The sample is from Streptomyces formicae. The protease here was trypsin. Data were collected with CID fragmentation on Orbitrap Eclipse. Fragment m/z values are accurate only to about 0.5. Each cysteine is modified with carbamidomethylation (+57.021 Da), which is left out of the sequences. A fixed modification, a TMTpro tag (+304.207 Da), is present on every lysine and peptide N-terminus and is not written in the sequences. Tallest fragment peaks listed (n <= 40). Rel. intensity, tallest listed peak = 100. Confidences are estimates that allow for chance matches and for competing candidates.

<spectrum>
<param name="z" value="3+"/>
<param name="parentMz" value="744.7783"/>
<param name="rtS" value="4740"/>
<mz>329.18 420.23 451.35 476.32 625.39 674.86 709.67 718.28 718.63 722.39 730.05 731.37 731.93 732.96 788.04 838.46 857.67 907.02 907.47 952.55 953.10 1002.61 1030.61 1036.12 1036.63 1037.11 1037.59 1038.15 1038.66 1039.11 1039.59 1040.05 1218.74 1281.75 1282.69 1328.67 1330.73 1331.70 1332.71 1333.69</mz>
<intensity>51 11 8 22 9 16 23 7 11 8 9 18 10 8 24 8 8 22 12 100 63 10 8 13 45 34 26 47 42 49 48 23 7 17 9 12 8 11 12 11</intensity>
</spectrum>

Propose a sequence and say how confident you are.
DVKPSNVLLTLDGPR 0.99

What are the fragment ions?
329.18 is y(3) | 420.23 is b(1) | 476.32 is b(3)++ | 625.39 is b(6)++ | 674.86 is b(7)++ | 722.39 is b(8)-H2O++ | 731.37 is b(8)++ | 788.04 is b(9)++ | 838.46 is b(10)++ | 857.67 is y(13)++ | 907.02 is y(14)++ | 952.55 is b(12)++ | 1030.61 is b(4)-H2O | 1281.75 is y(12) | 1282.69 is y(12) iso1 | 1330.73 is b(7)-H2O

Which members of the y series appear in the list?
y3, y12, y13 and y14.